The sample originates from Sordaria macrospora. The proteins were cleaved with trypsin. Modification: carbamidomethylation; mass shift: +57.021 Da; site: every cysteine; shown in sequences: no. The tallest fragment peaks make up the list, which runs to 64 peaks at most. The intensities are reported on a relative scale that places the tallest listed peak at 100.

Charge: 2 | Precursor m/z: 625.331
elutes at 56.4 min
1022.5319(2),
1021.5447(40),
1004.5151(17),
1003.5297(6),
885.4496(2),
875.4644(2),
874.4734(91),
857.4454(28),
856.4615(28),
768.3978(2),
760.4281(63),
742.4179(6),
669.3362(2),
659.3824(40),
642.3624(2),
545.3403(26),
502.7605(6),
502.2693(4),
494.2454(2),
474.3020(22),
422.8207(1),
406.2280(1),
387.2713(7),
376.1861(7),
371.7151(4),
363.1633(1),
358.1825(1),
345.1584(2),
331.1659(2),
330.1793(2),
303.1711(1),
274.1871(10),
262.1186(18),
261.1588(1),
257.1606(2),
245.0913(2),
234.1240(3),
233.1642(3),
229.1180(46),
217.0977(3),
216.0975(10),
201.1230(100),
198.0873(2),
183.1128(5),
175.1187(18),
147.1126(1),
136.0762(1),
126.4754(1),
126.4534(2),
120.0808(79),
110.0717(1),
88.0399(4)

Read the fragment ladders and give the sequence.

Precursor: m/z 625.331; charge: 2+; neutral mass: 1248.647 Da.

Reading from the C-terminal end, the y series starts at water plus a proton (19.018):
y1 175.1187: +156.1009 = R
y2 274.1871: +99.0684 = V
y3 387.2713: +113.0842 = L/I
y4 474.3020: +87.0307 = S
y5 545.3403: +71.0383 = A
y6 659.3824: +114.0421 = N
y7 760.4281: +101.0457 = T
y8 874.4734: +114.0453 = N
y9 1021.5447: +147.0713 = F
Going from the last y ion to the whole peptide (MH+): 228.11 = possibly D + L/I, or E + V, or M + P (order not shown)

Reading the b ions from the N-terminus, with a proton (1.007) as the start:
b2 229.1180: +228.1107 = possibly D + L/I, or E + V, or M + P (order not shown)
b3 376.1861: +147.0681 = F

From these steps alone: <228.1107>FNTNASLVR. Any L could be I.

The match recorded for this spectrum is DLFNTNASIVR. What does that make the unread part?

228.1107 = DL (calculated 228.111)
The peptide's calculated mass is 1248.646 Da.

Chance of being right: 99%
Fragment ions: 175.12 -> y1 | 274.19 -> y2 | 387.27 -> y3 | 474.30 -> y4 | 545.34 -> y5 | 659.38 -> y6 | 760.43 -> y7 | 874.47 -> y8 | 1021.54 -> y9 | 229.12 -> b2 | 376.19 -> b3 | 257.16 -> y2-NH3 | 642.36 -> y6-NH3 | 742.42 -> y7-H2O | 371.72 -> y7-H2O++ | 856.46 -> y8-H2O | 857.45 -> y8-NH3 | 1003.53 -> y9-H2O | 1004.52 -> y9-NH3 | 502.27 -> y9-H2O++ | 502.76 -> y9-NH3++ | 88.04 -> a1 | 201.12 -> a2 | 198.09 -> NT-H2O internal | 216.10 -> NT internal | 233.16 -> LF-CO internal | 234.12 -> FN-CO internal | 261.16 -> LF internal | 262.12 -> FN internal | 363.16 -> FNT internal | 120.08 -> immonium F